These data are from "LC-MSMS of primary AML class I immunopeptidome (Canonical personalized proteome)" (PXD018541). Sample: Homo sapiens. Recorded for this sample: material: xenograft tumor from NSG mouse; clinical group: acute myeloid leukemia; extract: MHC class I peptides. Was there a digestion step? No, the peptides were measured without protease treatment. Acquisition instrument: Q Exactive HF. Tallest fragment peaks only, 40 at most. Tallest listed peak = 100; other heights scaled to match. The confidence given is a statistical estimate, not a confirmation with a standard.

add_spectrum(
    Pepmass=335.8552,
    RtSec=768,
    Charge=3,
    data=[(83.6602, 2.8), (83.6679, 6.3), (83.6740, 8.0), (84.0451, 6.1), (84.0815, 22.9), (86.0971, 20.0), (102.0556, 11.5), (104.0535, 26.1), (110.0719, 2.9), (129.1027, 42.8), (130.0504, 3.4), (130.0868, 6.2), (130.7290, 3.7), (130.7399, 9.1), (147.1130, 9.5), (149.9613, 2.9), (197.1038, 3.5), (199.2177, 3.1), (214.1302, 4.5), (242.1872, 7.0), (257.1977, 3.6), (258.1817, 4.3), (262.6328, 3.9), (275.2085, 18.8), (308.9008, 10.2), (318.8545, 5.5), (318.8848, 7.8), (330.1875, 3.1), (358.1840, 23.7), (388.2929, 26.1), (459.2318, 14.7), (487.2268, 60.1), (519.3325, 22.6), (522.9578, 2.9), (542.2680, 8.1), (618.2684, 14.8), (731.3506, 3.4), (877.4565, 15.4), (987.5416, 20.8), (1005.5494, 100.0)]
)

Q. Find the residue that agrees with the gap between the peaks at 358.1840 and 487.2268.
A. Gap 129.0428: glutamate (E), residue mass 129.0426.

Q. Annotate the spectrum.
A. [(147.1130, "y1 +K"), (275.2085, "y2 +K"), (388.2929, "y3 +I"), (519.3325, "y4 +M"), (214.1302, "b2 +GR"), (358.1840, "b4 +SG"), (487.2268, "b5 +E"), (618.2684, "b6 +M"), (731.3506, "b7 +I"), (129.1027, "y1-H2O"), (130.0868, "y1-NH3"), (257.1977, "y2-H2O"), (258.1817, "y2-NH3"), (197.1038, "b2-NH3"), (330.1875, "a4"), (459.2318, "a5"), (1005.5494, "precursor"), (242.1872, "int. IK"), (84.0451, "imm. E-H2O"), (84.0815, "imm. K-NH3"), (86.0971, "imm. L/I"), (102.0556, "imm. E"), (104.0535, "imm. M")]

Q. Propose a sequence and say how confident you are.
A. {"GRSGEMIKK": "high, 99%"}

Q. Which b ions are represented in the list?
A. b2, b4, b5, b6 and b7.